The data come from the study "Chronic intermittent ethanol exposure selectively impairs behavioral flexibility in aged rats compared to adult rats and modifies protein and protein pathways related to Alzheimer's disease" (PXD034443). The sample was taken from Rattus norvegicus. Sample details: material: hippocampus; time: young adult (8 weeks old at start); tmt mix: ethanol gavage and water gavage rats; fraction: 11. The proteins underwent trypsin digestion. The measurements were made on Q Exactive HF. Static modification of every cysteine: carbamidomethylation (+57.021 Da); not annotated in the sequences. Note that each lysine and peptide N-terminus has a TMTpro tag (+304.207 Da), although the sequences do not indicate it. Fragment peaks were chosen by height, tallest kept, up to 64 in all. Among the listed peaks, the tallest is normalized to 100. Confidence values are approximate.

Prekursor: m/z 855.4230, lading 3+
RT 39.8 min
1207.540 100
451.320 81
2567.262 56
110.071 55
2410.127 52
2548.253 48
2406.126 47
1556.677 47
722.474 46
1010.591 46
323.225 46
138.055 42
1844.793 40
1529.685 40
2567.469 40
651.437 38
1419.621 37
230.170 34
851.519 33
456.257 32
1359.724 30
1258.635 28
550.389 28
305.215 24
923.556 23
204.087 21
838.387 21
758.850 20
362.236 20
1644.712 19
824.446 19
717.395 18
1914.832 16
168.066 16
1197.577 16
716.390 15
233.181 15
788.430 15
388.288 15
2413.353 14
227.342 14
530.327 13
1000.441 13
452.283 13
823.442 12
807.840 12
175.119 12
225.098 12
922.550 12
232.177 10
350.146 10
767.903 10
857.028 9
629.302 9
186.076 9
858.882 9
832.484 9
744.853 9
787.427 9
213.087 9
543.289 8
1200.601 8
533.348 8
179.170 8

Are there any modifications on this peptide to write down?
None to report.

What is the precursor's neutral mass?
2563.247 Da, which is the difference m/z − 1.00728 multiplied by 3.

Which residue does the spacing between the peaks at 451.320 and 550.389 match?
It works out to 99.069, which fits valine (V) (residue mass 99.068).

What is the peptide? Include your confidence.
* GPAGEAGSCDPDHSAEATVK, probability 0.99

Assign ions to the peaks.
451.32 → y1
110.07 → immonium H
722.47 → y4
651.44 → y3
851.52 → y5
550.39 → y2
305.22 → whole tag
362.24 → b1
716.39 → b5
530.33 → b3
922.55 → y6
350.15 → internal PDH
787.43 → b6

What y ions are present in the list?
y1, y2, y3, y4, y5 and y6.